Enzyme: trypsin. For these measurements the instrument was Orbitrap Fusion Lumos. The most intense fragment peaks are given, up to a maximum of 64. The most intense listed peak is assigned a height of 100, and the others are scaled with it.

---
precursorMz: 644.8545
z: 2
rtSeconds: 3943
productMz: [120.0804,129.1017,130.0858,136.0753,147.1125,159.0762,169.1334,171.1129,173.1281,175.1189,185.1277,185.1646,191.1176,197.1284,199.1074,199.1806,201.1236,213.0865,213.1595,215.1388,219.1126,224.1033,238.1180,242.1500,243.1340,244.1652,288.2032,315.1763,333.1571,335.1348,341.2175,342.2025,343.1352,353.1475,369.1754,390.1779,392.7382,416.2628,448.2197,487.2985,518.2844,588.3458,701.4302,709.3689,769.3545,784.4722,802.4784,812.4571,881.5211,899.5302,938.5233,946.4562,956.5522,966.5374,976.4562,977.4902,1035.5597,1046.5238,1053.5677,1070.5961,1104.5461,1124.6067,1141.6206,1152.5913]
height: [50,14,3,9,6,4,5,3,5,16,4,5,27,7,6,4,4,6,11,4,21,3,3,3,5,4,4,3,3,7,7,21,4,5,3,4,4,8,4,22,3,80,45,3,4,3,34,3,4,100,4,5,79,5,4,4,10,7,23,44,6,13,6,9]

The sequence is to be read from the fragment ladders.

The precursor's neutral mass is 1287.694 Da, given m/z 644.8545 and charge 2+.

y ladder, starting at 19.018 for water plus a proton, read from the C-terminus:
y1 175.1189: +156.1011 = R
y2 288.2032: +113.0843 = L/I
y3 416.2628: +128.0596 = Q
y4 487.2985: +71.0357 = A
y5 588.3458: +101.0473 = T
y6 701.4302: +113.0844 = L/I
y7 802.4784: +101.0482 = T
y8 899.5302: +97.0518 = P
y9 956.5522: +57.0220 = G
y10 1070.5961: +114.0439 = N
Whole peptide (MH+) minus the last y ion: 218.11 = perhaps A + F (order unknown)

b ladder from the N-terminus, baseline proton = 1.007:
b2 219.1126: +218.1053 = perhaps A + F (order unknown)
b3 333.1571: +114.0445 = N
b4 390.1779: +57.0208 = G

Reading, N- to C-terminus: [218.1053]NGPTLTAQLR (unresolved stretches are given as masses). Read L as L or I.

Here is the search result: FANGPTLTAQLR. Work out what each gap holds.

The gap of 218.1053 is FA, calculated 218.106.
Whole peptide: calculated 1287.694 Da, measured 1287.694.

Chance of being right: 99%
Assigned peaks: 120.0804: F immonium; 171.1129: internal-PT-CO; 175.1189: y1; 191.1176: a2; 197.1284: internal-TL-H2O; 199.1074: internal-PT; 215.1388: internal-TL; 219.1126: b2; 242.1500: internal-QL; 288.2032: y2; 333.1571: b3; 390.1779: b4; 392.7382: y7-H2O 2+; 416.2628: y3; 487.2985: y4; 588.3458: y5; 701.4302: y6; 784.4722: y7-H2O; 802.4784: y7; 881.5211: y8-H2O; 899.5302: y8; 956.5522: y9; 1053.5677: y10-NH3; 1070.5961: y10; 1124.6067: y11-NH3